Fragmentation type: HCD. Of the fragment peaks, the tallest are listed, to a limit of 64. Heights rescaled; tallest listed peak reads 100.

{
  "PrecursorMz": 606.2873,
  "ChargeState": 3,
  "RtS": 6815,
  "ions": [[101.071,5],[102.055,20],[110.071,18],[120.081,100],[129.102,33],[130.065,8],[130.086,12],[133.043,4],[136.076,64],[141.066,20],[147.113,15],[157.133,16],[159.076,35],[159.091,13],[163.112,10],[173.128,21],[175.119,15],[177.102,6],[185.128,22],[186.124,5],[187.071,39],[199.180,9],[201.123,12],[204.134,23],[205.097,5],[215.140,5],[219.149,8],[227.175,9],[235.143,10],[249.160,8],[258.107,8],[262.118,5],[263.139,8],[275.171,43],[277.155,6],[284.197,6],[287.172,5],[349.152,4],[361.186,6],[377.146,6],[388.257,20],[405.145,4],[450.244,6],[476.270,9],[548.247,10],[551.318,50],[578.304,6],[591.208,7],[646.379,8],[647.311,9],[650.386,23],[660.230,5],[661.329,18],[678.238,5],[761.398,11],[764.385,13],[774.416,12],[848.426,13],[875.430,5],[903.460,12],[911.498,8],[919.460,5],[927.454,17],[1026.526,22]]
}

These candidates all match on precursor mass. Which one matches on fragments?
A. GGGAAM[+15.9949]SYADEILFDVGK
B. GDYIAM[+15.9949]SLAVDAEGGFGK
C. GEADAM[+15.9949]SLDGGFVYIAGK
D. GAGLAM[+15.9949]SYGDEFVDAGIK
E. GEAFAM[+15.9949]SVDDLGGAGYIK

Final answer: C, GEADAM[+15.9949]SLDGGFVYIAGK.

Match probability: 99%
Fragment matches:
147.113 → y1
204.134 → y2
275.171 → y3
388.257 → y4
551.318 → y5
650.386 → y6
911.498 → y9
1026.526 → y10
187.071 → b2
258.107 → b3
591.208 → b6
678.238 → b7
129.102 → y1-H2O
130.086 → y1-NH3
186.124 → y2-H2O
660.230 → b7-H2O
159.076 → a2
157.133 → internal IA-CO
173.128 → internal SL-CO
177.102 → internal GF-CO
185.128 → internal IA
201.123 → internal SL
205.097 → internal GF
235.143 → internal VY-CO
249.160 → internal YI-CO
262.118 → internal GGF
263.139 → internal VY
277.155 → internal YI
361.186 → internal GGFV
377.146 → internal DGGF
405.145 → internal ADAM[+15.9949]
102.055 → Imm-E
120.081 → Imm-F
136.076 → Imm-Y